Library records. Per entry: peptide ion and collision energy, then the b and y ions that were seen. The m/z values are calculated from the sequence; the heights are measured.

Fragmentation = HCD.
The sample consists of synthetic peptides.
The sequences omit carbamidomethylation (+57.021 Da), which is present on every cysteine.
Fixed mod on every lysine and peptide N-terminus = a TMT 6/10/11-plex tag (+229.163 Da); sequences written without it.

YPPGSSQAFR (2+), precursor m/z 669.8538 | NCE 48
175.119  999 [y1]
322.187  110 [y2]
393.234  869 [b1]
425.214  90 [y8^2+]
490.286  70 [b2]
521.283  70 [y4]
608.315  90 [y5]
644.361  110 [b4]
695.347  90 [y6]
731.393  70 [b5]
752.369  210 [y7]
818.425  30 [b6]
849.421  260 [y8]
946.474  240 [y9]

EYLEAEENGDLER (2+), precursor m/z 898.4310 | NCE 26
175.119  519 [y1]
304.162  50 [y2]
359.213  559 [b1]
417.246  999 [y3]
522.276  340 [b2]
532.273  50 [y4]
589.294  120 [y5]
635.360  320 [b3]
703.337  290 [y6]
764.403  589 [b4]
832.380  250 [y7]
835.440  250 [b5]
961.422  130 [y8]
964.482  400 [b6]
1032.459  490 [y9]
1093.525  320 [b7]
1161.502  320 [y10]
1207.568  100 [b8]
1264.589  50 [b9]
1274.586  290 [y11]
1379.616  729 [b10]
1437.649  430 [y12]
1492.700  70 [b11]
1621.743  240 [b12]

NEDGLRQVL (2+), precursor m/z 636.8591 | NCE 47
132.102  120 [y1]
231.170  80 [y2]
344.213  310 [b1]
359.229  20 [y3]
457.748  200 [b6^2+]
473.256  280 [b2]
515.330  80 [y4]
521.778  30 [b7^2+]
588.283  829 [b3]
628.414  20 [y5]
645.304  999 [b4]
685.436  639 [y6]
758.388  340 [b5]
800.462  90 [y7]
914.489  50 [b6]
929.505  40 [y8]

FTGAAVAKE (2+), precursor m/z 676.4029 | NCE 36
377.239  869 [b1]
478.286  450 [b2]
505.318  470 [y2]
535.308  250 [b3]
576.355  789 [y3]
602.876  689 [b8^2+]
606.345  519 [b4]
675.424  460 [y4]
677.382  999 [b5]
746.461  460 [y5]
776.450  669 [b6]
817.498  230 [y6]
847.488  450 [b7]
874.520  579 [y7]
975.567  789 [y8]

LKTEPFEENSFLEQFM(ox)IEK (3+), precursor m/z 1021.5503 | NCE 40
343.254  220 [b1]
350.760  100 [b2^2+]
376.276  999 [y1]
401.284  120 [b3^2+]
465.805  869 [b4^2+]
505.318  959 [y2]
514.331  320 [b5^2+]
587.865  490 [b6^2+]
618.402  659 [y3]
652.387  899 [b7^2+]
700.512  340 [b2]
716.908  889 [b8^2+]
765.438  240 [y4]
773.930  999 [b9^2+]
801.560  230 [b3]
817.445  579 [b10^2+]
890.980  130 [b11^2+]
912.506  90 [y5]
930.602  779 [b4]
947.522  70 [b12^2+]
1012.043  80 [b13^2+]
1027.655  50 [b5]
1040.565  30 [y6]
1076.072  20 [b14^2+]
1169.607  50 [y7]
1174.724  150 [b6]
1282.691  20 [y8]
1303.766  190 [b7]
1432.809  120 [b8]
1546.852  80 [b9]
1633.884  40 [b10]
1780.952  20 [b11]